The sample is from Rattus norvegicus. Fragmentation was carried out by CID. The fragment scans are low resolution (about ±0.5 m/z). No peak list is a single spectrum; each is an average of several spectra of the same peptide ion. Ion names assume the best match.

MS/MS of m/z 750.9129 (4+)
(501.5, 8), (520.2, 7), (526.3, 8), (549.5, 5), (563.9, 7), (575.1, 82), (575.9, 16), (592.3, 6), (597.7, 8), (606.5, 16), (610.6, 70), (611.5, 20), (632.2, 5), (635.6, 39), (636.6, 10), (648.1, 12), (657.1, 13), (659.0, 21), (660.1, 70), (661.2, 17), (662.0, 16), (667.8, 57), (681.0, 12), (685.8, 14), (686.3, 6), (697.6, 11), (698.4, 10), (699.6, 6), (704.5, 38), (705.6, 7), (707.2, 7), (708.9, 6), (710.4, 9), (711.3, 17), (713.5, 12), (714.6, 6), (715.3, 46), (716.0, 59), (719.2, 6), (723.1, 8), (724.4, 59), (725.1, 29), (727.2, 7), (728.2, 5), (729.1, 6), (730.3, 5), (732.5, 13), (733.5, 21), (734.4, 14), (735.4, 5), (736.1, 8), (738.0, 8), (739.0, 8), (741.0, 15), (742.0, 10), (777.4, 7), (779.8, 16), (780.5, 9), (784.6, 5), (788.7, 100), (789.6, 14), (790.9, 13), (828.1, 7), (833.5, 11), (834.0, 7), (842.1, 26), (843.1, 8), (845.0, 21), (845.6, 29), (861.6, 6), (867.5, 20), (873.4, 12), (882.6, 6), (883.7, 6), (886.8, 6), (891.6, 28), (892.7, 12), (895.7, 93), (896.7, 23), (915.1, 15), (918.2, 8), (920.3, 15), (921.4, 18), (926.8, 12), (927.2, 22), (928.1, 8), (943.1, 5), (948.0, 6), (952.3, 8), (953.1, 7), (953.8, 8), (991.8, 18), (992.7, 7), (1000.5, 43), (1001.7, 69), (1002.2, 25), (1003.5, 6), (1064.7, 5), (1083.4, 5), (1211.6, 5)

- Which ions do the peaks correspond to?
  501.5: b(9)++, 575.1: y(10)++, 606.5: b(11)++, 610.6: y(11)++, 632.2: b(6), 657.1: b(12)++, 660.1: y(12)++, 667.8: y(18)+++, 713.5: b(13)++, 724.4: y(13)++, 777.4: b(14)++, 788.7: y(14)++, 842.1: b(15)++, 845.0: y(15)++, 873.4: b(8), 891.6: b(16)++, 895.7: y(16)++ or y(8), 927.2: b(17)++, 1000.5: y(18)++, 1001.7: b(9), 1064.7: y(19)++, 1211.6: b(11)

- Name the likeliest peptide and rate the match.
  - AAVC[Carbamidomethyl]TELKQPLTIQEVAPRPIGPQEVR (99%)

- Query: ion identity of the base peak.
  The annotation at m/z 788.7 is y(14)++, which stands for the last 14 residues (QEVAPRPIGPQEVR), charge 2+.

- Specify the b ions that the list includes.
  b6, b8, b9, b11, b12, b13, b14, b15, b16 and b17.